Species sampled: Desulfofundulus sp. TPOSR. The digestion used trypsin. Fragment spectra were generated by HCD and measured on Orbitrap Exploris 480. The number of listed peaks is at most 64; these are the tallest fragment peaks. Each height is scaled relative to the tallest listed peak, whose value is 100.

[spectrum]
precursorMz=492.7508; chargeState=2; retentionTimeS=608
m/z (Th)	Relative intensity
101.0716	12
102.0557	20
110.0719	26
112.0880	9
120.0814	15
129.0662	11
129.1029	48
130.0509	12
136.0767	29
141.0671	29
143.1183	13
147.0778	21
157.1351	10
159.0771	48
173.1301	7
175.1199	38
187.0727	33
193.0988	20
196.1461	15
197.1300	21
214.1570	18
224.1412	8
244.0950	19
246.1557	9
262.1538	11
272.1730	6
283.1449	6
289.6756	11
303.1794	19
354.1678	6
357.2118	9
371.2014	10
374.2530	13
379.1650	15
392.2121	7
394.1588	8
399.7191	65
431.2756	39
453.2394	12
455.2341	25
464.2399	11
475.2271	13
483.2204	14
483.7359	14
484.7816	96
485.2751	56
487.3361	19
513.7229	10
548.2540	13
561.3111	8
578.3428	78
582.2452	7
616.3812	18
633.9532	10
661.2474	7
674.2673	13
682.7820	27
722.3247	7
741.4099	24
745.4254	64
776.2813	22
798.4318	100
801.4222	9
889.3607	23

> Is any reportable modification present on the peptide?
No, none to report.

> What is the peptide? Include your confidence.
GEGYFKQR [confident]

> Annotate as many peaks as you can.
Q immonium at 101.07, E immonium at 102.06, R-NH3 immonium at 112.09, F immonium at 120.08, Y immonium at 136.08, a2 at 159.08, y1 at 175.12, b2 at 187.07, b3 at 244.10, y4²⁺ at 289.68, y2 at 303.18, y6²⁺ at 399.72, y3 at 431.28, y7-H2O²⁺ at 455.23, y7²⁺ at 464.24, y4 at 578.34, y5 at 741.41, y6 at 798.43

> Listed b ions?
b2 and b3.